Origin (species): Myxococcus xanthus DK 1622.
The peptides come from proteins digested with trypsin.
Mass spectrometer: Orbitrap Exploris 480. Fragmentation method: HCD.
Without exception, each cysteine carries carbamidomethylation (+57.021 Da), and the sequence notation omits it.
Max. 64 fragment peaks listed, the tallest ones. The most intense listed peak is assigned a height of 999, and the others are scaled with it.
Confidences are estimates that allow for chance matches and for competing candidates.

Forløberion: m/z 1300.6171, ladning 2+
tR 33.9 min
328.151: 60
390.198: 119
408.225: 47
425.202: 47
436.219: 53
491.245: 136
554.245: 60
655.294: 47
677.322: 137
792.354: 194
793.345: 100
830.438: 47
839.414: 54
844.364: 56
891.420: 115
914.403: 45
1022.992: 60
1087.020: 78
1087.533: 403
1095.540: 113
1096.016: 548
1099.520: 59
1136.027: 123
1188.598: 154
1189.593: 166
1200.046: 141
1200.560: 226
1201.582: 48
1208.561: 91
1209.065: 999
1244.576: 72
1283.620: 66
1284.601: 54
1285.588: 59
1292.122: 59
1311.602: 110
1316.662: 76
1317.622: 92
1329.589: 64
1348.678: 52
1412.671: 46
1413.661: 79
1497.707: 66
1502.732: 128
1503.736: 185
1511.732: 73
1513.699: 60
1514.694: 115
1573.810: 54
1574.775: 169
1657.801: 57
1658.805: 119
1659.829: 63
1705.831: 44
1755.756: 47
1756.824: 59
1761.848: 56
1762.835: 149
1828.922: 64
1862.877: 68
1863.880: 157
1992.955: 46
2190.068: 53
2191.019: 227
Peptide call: LAPEPTETGMAWQTPVVDWTKDQ
Probability correct: 99%
Next best: none found
Chemical formula: C116H174N28O38S; Share of listed intensity explained: 37%; Bond coverage: 12 of 22; Cleavage: one end was not made by the enzyme
Assigned peaks:
328.151 internal EPT
390.198 y3
425.202 internal PEPT
491.245 y4
554.245 internal PEPTE
655.294 internal PEPTET
677.322 y5
792.354 y6
839.414 b8
891.420 y7
1087.020 y19-NH3 2+
1087.533 y9
1188.598 y10
1189.593 y10 13C
1200.046 y21-NH3 2+
1208.561 y21 2+
1284.601 b12
1292.122 p-NH3 2+
1316.662 y11
1412.671 b13
1502.732 y12
1503.736 y12 13C
1513.699 b14
1761.848 y15
1862.877 y16